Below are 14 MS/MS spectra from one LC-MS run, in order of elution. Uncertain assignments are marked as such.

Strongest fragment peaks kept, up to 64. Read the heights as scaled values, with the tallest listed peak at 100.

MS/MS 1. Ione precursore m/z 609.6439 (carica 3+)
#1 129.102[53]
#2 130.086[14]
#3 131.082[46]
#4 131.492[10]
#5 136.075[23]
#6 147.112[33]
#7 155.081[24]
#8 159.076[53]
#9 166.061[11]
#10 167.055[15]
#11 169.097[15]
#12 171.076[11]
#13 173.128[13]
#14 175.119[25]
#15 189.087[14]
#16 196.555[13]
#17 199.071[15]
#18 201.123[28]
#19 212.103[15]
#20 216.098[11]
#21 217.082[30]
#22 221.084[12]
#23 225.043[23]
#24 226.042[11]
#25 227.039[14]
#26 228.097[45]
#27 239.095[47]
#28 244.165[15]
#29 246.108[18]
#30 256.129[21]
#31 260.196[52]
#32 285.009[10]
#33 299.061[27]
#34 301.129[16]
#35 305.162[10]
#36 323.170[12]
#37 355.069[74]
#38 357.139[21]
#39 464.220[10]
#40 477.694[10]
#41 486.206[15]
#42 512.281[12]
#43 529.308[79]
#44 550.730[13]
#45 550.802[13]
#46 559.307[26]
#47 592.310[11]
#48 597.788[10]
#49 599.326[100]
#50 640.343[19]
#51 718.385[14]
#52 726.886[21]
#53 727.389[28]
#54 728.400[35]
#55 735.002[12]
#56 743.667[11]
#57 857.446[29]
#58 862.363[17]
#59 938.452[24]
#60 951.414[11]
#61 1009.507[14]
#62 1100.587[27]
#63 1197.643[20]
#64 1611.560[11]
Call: SASEPGTPPQTSKPSDLK, 0.90
Protein's organism: Sparus aurata
Precursor neutral mass: 1825.910 Da
Ion assignments: 129.102 (y(1)-H2O); 130.086 (y(1)-NH3); 131.082 (a(2)); 147.112 (y(1)); 159.076 (b(2)); 228.097 (b(3)-H2O); 246.108 (b(3)); 256.129 (int PGT); 260.196 (y(2)); 323.170 (int PPQ); 357.139 (b(4)-H2O); 550.802 (y(10)²⁺); 559.307 (y(5)); 599.326 (y(11)²⁺); 726.886 (y(14)²⁺); 727.389 (y(14)²⁺ 13C); 1100.587 (y(10)); 1197.643 (y(11))

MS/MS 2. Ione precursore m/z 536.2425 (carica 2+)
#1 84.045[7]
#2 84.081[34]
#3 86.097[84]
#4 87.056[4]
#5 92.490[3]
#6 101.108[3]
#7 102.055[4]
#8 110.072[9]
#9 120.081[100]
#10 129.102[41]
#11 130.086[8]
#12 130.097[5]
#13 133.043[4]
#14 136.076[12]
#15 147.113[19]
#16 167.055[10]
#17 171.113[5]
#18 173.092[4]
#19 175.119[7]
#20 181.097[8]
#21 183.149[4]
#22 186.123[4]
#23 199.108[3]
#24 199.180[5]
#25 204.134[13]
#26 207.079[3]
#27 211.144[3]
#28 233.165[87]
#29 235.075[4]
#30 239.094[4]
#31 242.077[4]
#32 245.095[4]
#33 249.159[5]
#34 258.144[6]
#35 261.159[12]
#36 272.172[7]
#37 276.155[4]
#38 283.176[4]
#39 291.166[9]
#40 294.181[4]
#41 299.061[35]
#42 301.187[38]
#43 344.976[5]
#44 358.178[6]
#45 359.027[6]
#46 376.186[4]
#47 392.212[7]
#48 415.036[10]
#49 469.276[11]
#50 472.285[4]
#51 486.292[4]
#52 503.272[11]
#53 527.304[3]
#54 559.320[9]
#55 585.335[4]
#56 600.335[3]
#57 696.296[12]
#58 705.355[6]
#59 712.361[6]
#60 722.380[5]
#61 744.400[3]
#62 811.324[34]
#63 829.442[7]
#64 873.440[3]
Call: FIDC(cam)GSTSGK, 0.99
Protein's organism: Sparus aurata
Precursor neutral mass: 1070.470 Da
Ion assignments: 84.081 (immonium K-NH3); 86.097 (immonium L/I); 101.108 (immonium K); 120.081 (immonium F); 129.102 (y(1)-H2O); 130.086 (y(1)-NH3); 133.043 (immonium C(cam)); 147.113 (y(1)); 186.123 (y(2)-H2O); 204.134 (y(2)); 233.165 (a(2)); 261.159 (b(2)); 291.166 (y(3)); 358.178 (b(3)-H2O); 376.186 (b(3)); 392.212 (y(4)); 696.296 (y(7)); 811.324 (y(8))
Apparently also in the isolation window: KLTQNPLEK, 2+, precursor 535.81. Ions: 276.155 (y(2)); 486.292 (y(4)); 585.335 (b(5)); 600.335 (y(5)); 829.442 (y(7))

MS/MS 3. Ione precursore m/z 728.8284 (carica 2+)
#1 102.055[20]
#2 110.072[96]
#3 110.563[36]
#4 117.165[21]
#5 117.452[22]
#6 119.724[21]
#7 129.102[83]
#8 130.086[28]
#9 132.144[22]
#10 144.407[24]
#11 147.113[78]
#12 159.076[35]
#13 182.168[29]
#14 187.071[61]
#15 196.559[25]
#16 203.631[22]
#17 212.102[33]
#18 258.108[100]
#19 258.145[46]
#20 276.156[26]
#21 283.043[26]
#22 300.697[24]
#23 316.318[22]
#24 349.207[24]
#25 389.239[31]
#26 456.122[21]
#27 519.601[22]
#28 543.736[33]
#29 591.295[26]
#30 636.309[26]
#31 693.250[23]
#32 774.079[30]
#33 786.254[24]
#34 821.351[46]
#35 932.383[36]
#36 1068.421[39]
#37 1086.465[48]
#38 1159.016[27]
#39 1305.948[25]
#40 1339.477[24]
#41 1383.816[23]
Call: DAALHQDDSDLEK, 0.99
Protein's organism: Sparus aurata
Precursor neutral mass: 1455.642 Da
Ion assignments: 102.055 (immonium E); 110.072 (immonium H); 129.102 (y(1)-H2O); 130.086 (y(1)-NH3); 147.113 (y(1)); 159.076 (a(2)); 187.071 (b(2)); 258.108 (b(3)); 258.145 (y(2)-H2O); 276.156 (y(2)); 389.239 (y(3)); 543.736 (y(9)²⁺); 591.295 (y(5)); 636.309 (b(6)); 821.351 (y(7)); 932.383 (y(8)-NH3); 1068.421 (b(10)); 1086.465 (y(9))

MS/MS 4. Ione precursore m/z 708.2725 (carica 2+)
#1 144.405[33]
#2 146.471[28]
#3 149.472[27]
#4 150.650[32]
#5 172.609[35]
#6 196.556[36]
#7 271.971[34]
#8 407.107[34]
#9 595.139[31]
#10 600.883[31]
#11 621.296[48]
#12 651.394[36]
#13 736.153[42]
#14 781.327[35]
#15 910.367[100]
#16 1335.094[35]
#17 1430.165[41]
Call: MDC(cam)VEC(cam)PEGYR, 0.90
Protein's organism: Sparus aurata
Precursor neutral mass: 1414.530 Da
Ion assignments: 407.107 (b(3)); 621.296 (y(5)); 781.327 (y(6)); 910.367 (y(7))

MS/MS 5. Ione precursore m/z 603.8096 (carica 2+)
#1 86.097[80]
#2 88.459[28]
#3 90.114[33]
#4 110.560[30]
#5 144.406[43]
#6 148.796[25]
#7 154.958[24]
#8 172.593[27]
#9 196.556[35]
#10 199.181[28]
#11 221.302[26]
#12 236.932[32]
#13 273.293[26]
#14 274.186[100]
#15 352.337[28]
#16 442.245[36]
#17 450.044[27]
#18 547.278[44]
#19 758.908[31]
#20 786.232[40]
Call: IPSFSQTGDVR, 0.60
Precursor neutral mass: 1205.605 Da
Ion assignments: 86.097 (immonium L/I); 274.186 (y(2)); 547.278 (y(5))

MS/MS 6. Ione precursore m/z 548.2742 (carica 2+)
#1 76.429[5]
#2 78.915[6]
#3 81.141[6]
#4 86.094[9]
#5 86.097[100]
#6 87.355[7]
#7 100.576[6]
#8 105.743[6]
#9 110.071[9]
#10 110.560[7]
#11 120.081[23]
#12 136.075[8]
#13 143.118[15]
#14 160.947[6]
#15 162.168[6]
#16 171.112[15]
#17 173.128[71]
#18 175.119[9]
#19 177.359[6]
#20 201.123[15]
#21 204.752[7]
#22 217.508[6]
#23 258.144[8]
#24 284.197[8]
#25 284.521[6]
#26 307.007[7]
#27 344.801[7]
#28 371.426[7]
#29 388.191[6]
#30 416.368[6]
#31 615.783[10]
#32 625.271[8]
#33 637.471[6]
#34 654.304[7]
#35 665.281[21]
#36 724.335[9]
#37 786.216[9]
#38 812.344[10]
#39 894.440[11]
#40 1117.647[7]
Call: IGLFNSSSDR, 0.90
Protein's organism: Sparus aurata
Precursor neutral mass: 1094.534 Da
Ion assignments: 86.097 (immonium L/I); 120.081 (immonium F); 143.118 (a(2)); 171.112 (b(2)); 175.119 (y(1)); 284.197 (b(3)); 665.281 (y(6)); 812.344 (y(7))

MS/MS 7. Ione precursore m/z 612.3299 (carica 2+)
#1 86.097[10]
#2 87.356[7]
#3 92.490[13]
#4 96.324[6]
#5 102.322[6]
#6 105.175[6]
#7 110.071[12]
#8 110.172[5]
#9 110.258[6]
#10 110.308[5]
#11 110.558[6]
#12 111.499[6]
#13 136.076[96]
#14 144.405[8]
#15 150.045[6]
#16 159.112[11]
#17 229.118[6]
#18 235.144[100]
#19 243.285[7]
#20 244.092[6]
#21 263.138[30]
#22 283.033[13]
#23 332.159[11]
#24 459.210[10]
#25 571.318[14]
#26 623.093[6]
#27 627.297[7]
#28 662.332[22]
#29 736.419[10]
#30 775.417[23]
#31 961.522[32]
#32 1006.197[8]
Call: YVSVITDEVAK, 0.90
Protein's organism: Sparus aurata
Precursor neutral mass: 1222.645 Da
Ion assignments: 86.097 (immonium L/I); 136.076 (immonium Y); 229.118 (int EV); 235.144 (a(2)); 263.138 (b(2)); 332.159 (b(3)-H2O); 459.210 (int ITDE); 662.332 (y(6)); 775.417 (y(7)); 961.522 (y(9))

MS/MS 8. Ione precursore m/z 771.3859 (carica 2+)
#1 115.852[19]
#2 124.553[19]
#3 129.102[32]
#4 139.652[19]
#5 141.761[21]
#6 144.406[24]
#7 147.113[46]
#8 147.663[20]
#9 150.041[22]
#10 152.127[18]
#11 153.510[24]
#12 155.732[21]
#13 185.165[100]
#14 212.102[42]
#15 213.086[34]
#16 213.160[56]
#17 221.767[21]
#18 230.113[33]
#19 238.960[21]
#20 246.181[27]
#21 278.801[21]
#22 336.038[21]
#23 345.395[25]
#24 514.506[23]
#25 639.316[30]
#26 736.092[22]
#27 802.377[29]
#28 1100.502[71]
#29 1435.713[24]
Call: LVQTPNSYFMDVK, 0.99
Protein's organism: Sparus aurata
Precursor neutral mass: 1540.757 Da
Ion assignments: 129.102 (y(1)-H2O); 147.113 (y(1)); 185.165 (a(2)); 212.102 (int PN); 213.160 (b(2)); 230.113 (int QT); 246.181 (y(2)); 639.316 (y(5)); 802.377 (y(6)); 1100.502 (y(9))

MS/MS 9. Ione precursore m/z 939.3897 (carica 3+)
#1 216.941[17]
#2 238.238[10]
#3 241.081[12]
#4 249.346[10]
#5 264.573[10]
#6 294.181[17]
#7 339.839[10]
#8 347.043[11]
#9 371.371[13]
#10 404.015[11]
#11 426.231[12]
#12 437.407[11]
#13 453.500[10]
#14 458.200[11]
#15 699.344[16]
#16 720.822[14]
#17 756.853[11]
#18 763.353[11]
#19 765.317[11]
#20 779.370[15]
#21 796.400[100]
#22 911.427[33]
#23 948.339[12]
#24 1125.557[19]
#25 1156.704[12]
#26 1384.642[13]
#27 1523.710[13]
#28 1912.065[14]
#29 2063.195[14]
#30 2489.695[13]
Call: ESNDQGAQQAC(cam)EDEETLDPNQYFK, 0.60
Precursor neutral mass: 2815.147 Da
Ion assignments: 294.181 (y(2)); 699.344 (y(5)); 779.370 (y(6)-NH3); 796.400 (y(6)); 911.427 (y(7)); 1125.557 (y(9))

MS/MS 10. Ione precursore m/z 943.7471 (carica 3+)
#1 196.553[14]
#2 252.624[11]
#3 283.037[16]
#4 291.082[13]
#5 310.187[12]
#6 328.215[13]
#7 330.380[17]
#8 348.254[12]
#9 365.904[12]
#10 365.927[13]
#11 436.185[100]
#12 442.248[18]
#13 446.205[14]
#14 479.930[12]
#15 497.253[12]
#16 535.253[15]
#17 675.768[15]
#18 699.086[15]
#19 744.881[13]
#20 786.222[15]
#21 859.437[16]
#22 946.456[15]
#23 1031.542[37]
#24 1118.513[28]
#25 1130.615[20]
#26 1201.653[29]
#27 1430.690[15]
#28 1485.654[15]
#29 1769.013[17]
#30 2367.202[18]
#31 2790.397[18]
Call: ISNLMIC(cam)AGASGASSC(cam)MGDSGGPLVC(cam)EK, 0.60
Precursor neutral mass: 2828.219 Da
Ion assignments: 436.185 (y(3)); 446.205 (int SNLM); 535.253 (y(4)); 859.437 (y(8)); 946.456 (y(9)); 1118.513 (b(11))

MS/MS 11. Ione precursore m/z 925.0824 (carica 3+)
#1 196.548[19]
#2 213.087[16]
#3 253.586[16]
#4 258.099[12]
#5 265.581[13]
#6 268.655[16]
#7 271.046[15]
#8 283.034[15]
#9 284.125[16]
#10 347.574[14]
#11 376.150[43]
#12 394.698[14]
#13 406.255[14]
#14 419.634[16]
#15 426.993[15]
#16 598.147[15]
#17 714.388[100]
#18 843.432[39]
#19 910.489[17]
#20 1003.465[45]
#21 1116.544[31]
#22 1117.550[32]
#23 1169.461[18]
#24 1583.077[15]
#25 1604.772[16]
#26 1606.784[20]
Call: YTNC(cam)GQTC(cam)IAPDYILC(cam)EPSIQNR, 0.60
Precursor neutral mass: 2772.225 Da
Ion assignments: 213.087 (int PD); 284.125 (int APD); 376.150 (int PDY); 714.388 (y(6)); 843.432 (y(7)); 1003.465 (y(8)); 1116.544 (y(9)); 1117.550 (y(9) 13C); 1169.461 (b(10)); 1604.772 (y(13))

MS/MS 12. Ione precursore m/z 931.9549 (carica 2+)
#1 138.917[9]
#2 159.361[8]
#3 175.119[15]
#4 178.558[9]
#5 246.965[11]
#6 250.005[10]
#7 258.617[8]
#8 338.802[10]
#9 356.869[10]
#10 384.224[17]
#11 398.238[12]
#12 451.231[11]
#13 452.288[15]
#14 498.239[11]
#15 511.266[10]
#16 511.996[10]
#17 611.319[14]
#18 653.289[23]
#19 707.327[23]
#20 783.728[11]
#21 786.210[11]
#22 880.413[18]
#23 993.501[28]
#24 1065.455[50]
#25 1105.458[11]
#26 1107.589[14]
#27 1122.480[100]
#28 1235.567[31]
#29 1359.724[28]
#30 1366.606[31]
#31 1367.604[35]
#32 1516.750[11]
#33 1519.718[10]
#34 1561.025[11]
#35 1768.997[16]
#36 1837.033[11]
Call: LGLNVMLGPC(cam)TPC(cam)QFR, 0.90
Protein's organism: Sparus aurata
Precursor neutral mass: 1861.895 Da
Ion assignments: 175.119 (y(1)); 384.224 (int GLNV); 398.238 (b(4)); 611.319 (b(6)-NH3); 707.327 (y(5)); 1065.455 (y(8)); 1105.458 (y(9)-NH3); 1122.480 (y(9)); 1235.567 (y(10)); 1366.606 (y(11)); 1367.604 (y(11) 13C)

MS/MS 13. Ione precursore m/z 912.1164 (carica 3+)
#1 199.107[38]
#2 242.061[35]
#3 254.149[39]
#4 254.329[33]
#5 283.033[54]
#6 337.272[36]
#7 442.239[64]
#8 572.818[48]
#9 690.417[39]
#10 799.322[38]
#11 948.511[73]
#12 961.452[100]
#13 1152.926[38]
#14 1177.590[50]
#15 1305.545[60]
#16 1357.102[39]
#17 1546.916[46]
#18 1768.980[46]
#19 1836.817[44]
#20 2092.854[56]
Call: TPISDALHLPVWVDNDGNC(cam)AALAER, 0.60
Precursor neutral mass: 2733.327 Da
Ion assignments: 199.107 (b(2)); 572.818 (b(11)²⁺); 948.511 (b(9)); 961.452 (y(9)); 1305.545 (y(12))

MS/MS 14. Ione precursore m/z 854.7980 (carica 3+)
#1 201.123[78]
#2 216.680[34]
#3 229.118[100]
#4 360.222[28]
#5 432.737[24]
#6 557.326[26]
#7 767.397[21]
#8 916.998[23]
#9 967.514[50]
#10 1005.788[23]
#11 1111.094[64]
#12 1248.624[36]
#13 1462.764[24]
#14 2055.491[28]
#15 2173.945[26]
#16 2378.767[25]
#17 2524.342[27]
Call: DLISSLTSGLLTIGDRFGGALDAAAK, 0.90
Protein's organism: Sparus aurata
Precursor neutral mass: 2561.372 Da
Ion assignments: 201.123 (a(2)); 229.118 (b(2)); 360.222 (y(4)); 916.998 (y(19)²⁺); 967.514 (y(20)²⁺); 1111.094 (y(23)²⁺); 1248.624 (y(13)); 1462.764 (y(15))

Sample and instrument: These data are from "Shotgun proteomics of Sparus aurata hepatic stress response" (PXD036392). Sampled organism(s): Sparus aurata. The sample: material: liver; trial: net handling; time: 45 days. Digest: trypsin. Data were collected on Q Exactive.